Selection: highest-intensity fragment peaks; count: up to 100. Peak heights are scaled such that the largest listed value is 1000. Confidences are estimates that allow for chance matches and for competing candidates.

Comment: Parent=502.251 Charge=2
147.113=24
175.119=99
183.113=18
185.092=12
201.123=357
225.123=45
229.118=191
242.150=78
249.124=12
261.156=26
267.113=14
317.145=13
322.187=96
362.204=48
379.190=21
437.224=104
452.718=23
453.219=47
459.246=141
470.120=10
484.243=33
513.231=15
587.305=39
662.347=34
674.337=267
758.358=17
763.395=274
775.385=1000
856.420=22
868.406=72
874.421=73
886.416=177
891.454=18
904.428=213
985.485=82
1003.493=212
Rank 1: VETSQHFR
Conf.: near certain, 99%
PTMs: none
Elemental formula: C43H66N14O14
Intensity explained: 73%
Bonds covered: 7 of 7
Neutral mass: 1002.487 Da
Fragment assignments: y1 at 175.119, y2 at 322.187, y3 at 459.246, y4 at 587.305, y5 at 674.337, y6 at 775.385, y7 at 904.428, y7++ at 452.718, b2 at 229.118, y6-NH3 at 758.358, y6-H2O++ at 379.190, y7-H2O at 886.416, a2 at 201.123, precursor at 1003.493, internal TSQ at 317.145

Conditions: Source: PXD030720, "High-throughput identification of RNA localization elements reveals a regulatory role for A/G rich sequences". The sample derives from Mus musculus. Desthiobiotinylated in vitro transcribed RNA probes on streptavidin beads incubated with differentiated CAD or N2a cell lysate; eluates TCA-precipitated, microwave-assisted trypsin digestion; nanoAcquity UPLC with Q Exactive, HCD; MaxQuant label-free. Recorded for this sample: material: RNA pull-down eluate from differentiated neuronal cell lysate; extract: desthiobiotinylated RNA affinity purification. Proteins were cut into peptides with trypsin. Instrument: Q Exactive HF. Processing: isotope clusters collapsed and converted to charge 1; other peaks left as measured.